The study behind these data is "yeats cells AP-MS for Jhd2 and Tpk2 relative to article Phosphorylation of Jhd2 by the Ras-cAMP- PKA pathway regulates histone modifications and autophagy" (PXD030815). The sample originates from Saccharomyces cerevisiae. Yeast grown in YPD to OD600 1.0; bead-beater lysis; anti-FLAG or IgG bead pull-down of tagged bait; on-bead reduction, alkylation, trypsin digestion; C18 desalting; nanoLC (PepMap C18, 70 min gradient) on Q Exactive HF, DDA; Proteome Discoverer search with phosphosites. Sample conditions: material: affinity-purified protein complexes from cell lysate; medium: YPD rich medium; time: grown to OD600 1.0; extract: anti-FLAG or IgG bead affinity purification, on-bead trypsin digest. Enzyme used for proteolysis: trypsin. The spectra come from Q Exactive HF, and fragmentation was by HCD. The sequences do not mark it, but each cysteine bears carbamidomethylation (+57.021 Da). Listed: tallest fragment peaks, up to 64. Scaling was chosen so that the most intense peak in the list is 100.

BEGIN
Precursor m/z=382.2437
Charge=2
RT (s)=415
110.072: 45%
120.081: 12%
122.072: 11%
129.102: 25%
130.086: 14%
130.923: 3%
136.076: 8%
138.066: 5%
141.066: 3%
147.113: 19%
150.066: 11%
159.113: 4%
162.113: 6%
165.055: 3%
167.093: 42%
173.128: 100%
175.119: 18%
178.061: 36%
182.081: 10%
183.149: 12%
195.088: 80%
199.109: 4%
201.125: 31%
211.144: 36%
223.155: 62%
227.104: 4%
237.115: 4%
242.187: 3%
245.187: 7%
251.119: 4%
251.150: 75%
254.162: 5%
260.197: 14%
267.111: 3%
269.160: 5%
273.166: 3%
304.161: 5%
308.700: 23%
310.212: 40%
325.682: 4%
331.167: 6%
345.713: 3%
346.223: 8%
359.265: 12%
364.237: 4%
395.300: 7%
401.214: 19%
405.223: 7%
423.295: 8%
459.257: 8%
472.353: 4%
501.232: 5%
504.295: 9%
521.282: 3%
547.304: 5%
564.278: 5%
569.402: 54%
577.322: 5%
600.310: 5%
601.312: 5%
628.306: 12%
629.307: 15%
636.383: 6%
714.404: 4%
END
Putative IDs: {"GHPLVLK": 0.99}
PTMs: none; Molecular formula: C36H62N10O8; Calculated monoisotopic mass: 762.4752 Da; Mass error: -3.1 ppm; Intensity explained: 37%; Backbone bonds with an ion: 5 of 6; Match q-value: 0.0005; Taxon: Saccharomyces cerevisiae; Observed mass: 762.473 Da; Specificity: one end was not made by the enzyme; Residues the ladder does not order: G1-H2
Explained peaks:
* 110.072 = imm(H)
* 129.102 = y_1-H2O
* 130.086 = y_1-NH3
* 147.113 = y_1
* 167.093 = a_2
* 195.088 = b_2
* 242.187 = y_2-H2O
* 260.197 = y_2
* 310.212 = int(PLV)
* 359.265 = y_3
* 405.223 = b_4
* 423.295 = int(PLVL)
* 472.353 = y_4
* 504.295 = b_5
* 569.402 = y_5